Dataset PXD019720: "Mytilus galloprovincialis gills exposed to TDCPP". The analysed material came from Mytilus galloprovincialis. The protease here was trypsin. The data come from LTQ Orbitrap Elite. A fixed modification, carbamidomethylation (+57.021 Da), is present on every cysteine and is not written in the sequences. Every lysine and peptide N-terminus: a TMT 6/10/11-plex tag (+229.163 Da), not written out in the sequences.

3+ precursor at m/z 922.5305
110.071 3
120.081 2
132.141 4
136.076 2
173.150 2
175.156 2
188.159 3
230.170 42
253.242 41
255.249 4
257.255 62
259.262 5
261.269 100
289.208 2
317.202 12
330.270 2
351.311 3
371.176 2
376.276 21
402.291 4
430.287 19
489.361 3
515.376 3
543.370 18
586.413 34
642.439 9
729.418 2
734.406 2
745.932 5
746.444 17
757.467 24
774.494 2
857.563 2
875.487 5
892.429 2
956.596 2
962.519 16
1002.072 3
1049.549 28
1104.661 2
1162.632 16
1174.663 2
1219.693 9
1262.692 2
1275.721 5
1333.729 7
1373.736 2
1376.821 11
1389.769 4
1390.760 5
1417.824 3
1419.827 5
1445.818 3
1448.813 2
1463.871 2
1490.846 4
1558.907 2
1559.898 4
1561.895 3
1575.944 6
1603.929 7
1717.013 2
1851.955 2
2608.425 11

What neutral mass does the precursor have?
Neutral mass: 2764.570 Da; formula: (m/z − 1.00728) × 3.

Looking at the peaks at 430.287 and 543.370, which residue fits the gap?
The step is 113.083; leucine or isoleucine (L/I) has residue mass 113.084 and matches it.

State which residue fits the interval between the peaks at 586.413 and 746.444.
gap=160.031; residue=cysteine (C) with carbamidomethylation; residue mass=160.031

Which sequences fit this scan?
SLIVDKFDNLISSECPLK, probability 99%

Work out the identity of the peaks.
376.276 = y1, 489.361 = y2, 586.413 = y3, 746.444 = y4, 875.487 = y5, 962.519 = y6, 1049.549 = y7, 1162.632 = y8, 1275.721 = y9, 1389.769 = y10, 317.202 = b1, 430.287 = b2, 543.370 = b3, 642.439 = b4, 757.467 = b5, 1376.821 = b8, 745.932 = b9(2+), 729.418 = y4-NH3, 289.208 = a1, 402.291 = a2, 515.376 = a3, 371.176 = internal-CPL, 734.406 = internal-KFDN, 120.081 = immonium F, 230.170 = tag ion

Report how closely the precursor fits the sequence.
The calculated m/z is 922.5291, so the error is +1.6 ppm.

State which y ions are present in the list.
y1, y2, y3, y4, y5, y6, y7, y8, y9 and y10.

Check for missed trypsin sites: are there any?
Yes, 1; the enzyme did not cut after K6.

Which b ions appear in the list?
b1, b2, b3, b4, b5, b8 and b9.